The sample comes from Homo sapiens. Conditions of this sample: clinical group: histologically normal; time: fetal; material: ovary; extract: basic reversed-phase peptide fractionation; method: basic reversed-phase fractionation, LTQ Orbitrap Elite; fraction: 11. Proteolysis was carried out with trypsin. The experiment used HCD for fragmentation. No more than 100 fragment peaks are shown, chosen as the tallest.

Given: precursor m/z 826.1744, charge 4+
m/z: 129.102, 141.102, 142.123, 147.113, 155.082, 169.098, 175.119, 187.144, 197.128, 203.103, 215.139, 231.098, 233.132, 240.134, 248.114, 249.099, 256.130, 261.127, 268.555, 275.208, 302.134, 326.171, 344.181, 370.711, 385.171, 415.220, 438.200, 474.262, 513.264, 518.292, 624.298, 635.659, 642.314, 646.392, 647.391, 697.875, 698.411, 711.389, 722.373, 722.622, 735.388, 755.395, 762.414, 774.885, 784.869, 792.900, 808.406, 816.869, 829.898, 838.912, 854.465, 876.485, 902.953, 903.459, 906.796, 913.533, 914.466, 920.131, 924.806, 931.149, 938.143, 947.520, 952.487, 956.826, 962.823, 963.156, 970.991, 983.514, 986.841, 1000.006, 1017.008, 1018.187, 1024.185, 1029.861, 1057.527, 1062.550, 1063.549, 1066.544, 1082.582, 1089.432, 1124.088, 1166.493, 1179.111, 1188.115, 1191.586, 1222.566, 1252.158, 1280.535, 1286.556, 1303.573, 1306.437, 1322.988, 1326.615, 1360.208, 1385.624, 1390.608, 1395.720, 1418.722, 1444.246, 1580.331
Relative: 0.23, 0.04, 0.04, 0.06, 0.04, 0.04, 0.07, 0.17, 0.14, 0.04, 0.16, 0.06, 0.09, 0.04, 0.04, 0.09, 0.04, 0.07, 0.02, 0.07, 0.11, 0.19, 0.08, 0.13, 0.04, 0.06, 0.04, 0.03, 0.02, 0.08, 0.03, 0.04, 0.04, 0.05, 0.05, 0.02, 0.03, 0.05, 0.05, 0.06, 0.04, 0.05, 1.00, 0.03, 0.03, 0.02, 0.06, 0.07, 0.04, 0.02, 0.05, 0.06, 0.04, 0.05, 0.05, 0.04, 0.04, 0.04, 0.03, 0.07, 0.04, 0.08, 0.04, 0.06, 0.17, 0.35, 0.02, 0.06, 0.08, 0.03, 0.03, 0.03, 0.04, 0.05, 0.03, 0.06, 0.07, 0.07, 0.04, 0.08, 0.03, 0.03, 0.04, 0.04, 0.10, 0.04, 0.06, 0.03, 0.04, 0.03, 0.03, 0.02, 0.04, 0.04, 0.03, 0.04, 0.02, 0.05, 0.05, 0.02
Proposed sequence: ITEAPASEKEIVEVKEENIEDATEKGGEKK via the M+1 peak 90%
Mods: none
Theoretical neutral mass: 3299.6620 Da
Explained intensity: 44%
Protein: High mobility group nucleosome-binding domain-containing protein 5 (HMGN5, P82970)
Taxon: Homo sapiens
Order taken from the database: I1-T2, P5-A6, S7-I11, N18-I19, T23-E24, G26-E28
Ions assigned:
147.11,y1
275.21,y2
518.29,y5
646.39,y6
876.49,y8
947.52,y9
474.26,y9++
1062.55,y10
1191.59,y11
1418.72,y13
838.91,y15++
902.95,y16++
952.49,y17++
1017.01,y18++
1066.54,y19++
906.80,y24+++
962.82,y26+++
215.14,b2
344.18,b3
415.22,b4
129.10,y1-H2O
829.90,y15-H2O++
1057.53,y19-H2O++
197.13,b2-H2O
326.17,b3-H2O
187.14,a2
240.13,internal APA
256.13,internal PAS
302.13,internal TEA
385.17,internal PASE
513.26,internal PASEK
642.31,internal PASEKE
647.39,y6 isotope
903.46,y16++ isotope
963.16,y26+++ isotope
1063.55,y10 isotope